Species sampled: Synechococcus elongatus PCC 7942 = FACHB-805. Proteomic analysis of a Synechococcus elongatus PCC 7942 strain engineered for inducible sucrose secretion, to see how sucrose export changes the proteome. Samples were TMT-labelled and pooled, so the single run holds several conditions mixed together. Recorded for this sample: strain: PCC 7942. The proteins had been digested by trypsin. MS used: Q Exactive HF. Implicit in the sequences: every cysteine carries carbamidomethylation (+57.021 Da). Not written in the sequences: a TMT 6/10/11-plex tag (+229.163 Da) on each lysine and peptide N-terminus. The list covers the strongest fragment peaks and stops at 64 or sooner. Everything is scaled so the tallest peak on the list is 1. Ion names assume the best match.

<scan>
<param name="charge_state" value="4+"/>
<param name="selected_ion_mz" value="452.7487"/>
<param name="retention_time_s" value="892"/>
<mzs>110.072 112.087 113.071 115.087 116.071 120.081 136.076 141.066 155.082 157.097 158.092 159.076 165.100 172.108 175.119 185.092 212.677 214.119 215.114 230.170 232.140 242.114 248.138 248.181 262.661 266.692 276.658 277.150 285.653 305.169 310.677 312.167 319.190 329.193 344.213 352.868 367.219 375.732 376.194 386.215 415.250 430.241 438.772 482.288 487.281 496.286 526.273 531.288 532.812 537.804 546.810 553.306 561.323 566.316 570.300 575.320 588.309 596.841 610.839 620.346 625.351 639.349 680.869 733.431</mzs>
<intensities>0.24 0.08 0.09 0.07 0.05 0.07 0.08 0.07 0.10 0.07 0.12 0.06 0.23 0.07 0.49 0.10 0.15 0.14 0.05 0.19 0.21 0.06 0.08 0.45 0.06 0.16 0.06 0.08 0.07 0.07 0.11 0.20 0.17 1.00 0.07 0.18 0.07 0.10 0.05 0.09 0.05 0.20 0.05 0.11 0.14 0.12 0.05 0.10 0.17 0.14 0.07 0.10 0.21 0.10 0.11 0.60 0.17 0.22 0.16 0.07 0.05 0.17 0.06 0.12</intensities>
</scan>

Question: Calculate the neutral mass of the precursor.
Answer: The calculation (m/z − 1.00728) × 4 returns 1806.966 Da.

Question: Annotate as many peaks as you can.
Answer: y3 = 329.193, b9++ = 575.320, y1 = 175.119, imm. H = 110.072, y3++ = 165.100, y2 = 232.140, y4 = 430.241, y3-NH3 = 312.167, tag ion = 230.170, b11++ = 639.349, b3++ = 319.190, y6 = 588.309, b10++ = 610.839, b7-H2O++ = 487.281, b8-H2O++ = 537.804, y1-NH3 = 158.092, b4-NH3 = 733.431, b7++ = 496.286, y6-H2O = 570.300, b3-NH3++ = 310.677, internal PG = 155.082, y5 = 531.288, b4++ = 375.732, b9-H2O++ = 566.316, imm. R-NH3 = 112.087, b3-NH3 = 620.346, b8++ = 546.810, y6-H2O++ = 285.653, internal TG-H2O = 141.066, b1 = 344.213, b4-NH3++ = 367.219, internal TG = 159.076, b12-H2O++ = 680.869, internal PGS = 242.114, b5-H2O++ = 415.250, y2-NH3 = 215.114

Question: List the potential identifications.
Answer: NHRLPGSTGAGTTPGR
Certainty: very high, 99%
Other contenders: none

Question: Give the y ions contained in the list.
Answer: y1, y2, y3, y4, y5 and y6.

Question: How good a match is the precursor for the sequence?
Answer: The calculated m/z comes out at 452.7486, for an error of +0.3 ppm.

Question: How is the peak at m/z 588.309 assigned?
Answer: m/z: 588.309 | Ion: y6 | Description: the last 6 residues (GTTPGR), charge 1+

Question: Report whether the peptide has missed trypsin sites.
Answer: 1, after R3.